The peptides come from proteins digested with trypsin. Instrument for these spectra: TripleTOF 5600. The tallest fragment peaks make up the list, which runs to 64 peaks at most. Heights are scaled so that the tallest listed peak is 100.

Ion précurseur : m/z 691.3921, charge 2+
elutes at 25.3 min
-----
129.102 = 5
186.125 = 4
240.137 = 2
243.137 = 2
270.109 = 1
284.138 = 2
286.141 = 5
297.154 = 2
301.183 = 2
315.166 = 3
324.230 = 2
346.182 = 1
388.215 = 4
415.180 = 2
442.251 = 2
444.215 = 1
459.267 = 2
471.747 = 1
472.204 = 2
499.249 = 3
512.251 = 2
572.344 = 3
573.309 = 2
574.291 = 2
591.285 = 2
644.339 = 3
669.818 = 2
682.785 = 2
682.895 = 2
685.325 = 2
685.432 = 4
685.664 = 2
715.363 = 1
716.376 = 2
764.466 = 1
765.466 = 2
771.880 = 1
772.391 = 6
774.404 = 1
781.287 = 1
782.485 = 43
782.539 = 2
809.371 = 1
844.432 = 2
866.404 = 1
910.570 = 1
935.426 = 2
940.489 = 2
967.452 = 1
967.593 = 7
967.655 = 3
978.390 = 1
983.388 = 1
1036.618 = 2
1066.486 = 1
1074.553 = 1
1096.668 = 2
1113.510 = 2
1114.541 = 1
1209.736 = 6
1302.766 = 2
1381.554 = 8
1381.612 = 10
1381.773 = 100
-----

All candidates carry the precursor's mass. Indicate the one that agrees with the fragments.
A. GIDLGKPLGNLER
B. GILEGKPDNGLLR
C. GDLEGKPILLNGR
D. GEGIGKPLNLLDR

C, GDLEGKPILLNGR. The counts of b and y ions that match are 2 for A, 1 for B, 13 for C and 0 for D.

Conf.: 0.99
Fragment ions:
y3 346.18
y4 459.27
y5 572.34
y6 685.43
y7 782.49
y8 910.57
y9 967.59
y10 1096.67
y11 1209.74
b3 286.14
b4 415.18
b5 472.20
b10 1036.62
y7-NH3 765.47
precursor 1381.77
internal EGK-H2O 297.15
internal EGK 315.17
internal PIL 324.23